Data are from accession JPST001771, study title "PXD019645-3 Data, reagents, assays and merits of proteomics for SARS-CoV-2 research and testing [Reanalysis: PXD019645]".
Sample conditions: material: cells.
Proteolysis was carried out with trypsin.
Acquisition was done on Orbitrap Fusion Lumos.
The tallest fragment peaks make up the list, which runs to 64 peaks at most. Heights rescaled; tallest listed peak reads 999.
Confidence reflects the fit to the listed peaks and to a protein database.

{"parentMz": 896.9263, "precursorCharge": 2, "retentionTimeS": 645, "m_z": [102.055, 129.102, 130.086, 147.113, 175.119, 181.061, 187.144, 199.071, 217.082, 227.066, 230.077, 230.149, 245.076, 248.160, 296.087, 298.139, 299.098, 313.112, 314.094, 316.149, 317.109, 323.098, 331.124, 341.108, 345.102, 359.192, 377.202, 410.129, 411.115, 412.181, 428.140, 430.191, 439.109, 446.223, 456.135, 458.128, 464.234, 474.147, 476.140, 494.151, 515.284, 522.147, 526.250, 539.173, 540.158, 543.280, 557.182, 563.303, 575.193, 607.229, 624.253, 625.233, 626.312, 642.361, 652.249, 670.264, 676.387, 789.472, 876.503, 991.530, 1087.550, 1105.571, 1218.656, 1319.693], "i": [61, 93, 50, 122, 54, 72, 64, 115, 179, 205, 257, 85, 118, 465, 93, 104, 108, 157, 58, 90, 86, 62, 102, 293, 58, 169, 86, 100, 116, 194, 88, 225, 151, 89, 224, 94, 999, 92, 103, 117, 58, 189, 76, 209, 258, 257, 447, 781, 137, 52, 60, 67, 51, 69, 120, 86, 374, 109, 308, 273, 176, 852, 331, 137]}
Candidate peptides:
  EDNDTINDSLIVSETK	very high, 99%
Modified residues: none
Calculated mass: 1791.8374 Da
Precursor error: +0.4 ppm
Explained intensity: 71%
Backbone bonds with an ion: 13 of 15
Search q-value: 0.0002
Observed mass: 1791.838 Da
Order not shown by the fragments: E1-D2, N3-D4
What each peak is: a1 at 102.06, y1-H2O at 129.10, y1-NH3 at 130.09, y1 at 147.11, a2 at 217.08, b2-H2O at 227.07, DN internal at 230.08, y2-H2O at 230.15, b2 at 245.08, y2 at 248.16, DSL-H2O internal at 298.14, NDS-H2O internal at 299.10, DSL internal at 316.15, NDS internal at 317.11, a3 at 331.12, b3-H2O at 341.11, DND internal at 345.10, y3-H2O at 359.19, y3 at 377.20, INDS internal at 430.19, y4-H2O at 446.22, b4-H2O at 456.14, y4 at 464.23, b4 at 474.15, b5-H2O at 557.18, y5 at 563.30, b5 at 575.19, b6-H2O at 670.26, y6 at 676.39, y7 at 789.47, y8 at 876.50, y9 at 991.53, y10 at 1105.57, y11 at 1218.66, y12 at 1319.69